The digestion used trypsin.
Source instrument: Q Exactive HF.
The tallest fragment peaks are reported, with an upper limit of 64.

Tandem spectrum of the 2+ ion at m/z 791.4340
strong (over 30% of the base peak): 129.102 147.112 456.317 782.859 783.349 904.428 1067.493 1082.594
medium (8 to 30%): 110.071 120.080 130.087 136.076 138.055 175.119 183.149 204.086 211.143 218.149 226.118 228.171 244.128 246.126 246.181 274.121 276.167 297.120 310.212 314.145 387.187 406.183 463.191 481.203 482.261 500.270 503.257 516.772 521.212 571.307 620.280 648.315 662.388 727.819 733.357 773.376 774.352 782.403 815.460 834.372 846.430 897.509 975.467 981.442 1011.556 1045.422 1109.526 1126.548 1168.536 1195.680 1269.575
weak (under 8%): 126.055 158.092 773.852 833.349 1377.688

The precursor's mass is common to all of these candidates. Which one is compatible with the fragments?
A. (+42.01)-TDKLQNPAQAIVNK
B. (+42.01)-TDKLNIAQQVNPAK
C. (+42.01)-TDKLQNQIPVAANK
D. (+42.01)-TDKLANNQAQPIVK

(+42.01)-TDKLANNQAQPIVK, choice D.

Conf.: very high
Fragment assignments: y1-H2O = 129.102, y1-NH3 = 130.087, y1 = 147.112, y2-H2O = 228.171, y2 = 246.181, int(PIV) = 310.212, b3 = 387.187, y4 = 456.317, b4-H2O = 482.261, b4 = 500.270, b5 = 571.307, y12++ = 662.388, y8 = 897.509, y9 = 1011.556, y10 = 1082.594, b10-NH3 = 1109.526, b10 = 1126.548, y11 = 1195.680
Probably co-isolated: QGQTTYNGLVDC(+57.02)AR (2+), giving y1 = 175.119, b3 = 314.145, y3 = 406.183, y4 = 521.212, y5 = 620.280, y8 = 904.428, y9 = 1067.493, y10 = 1168.536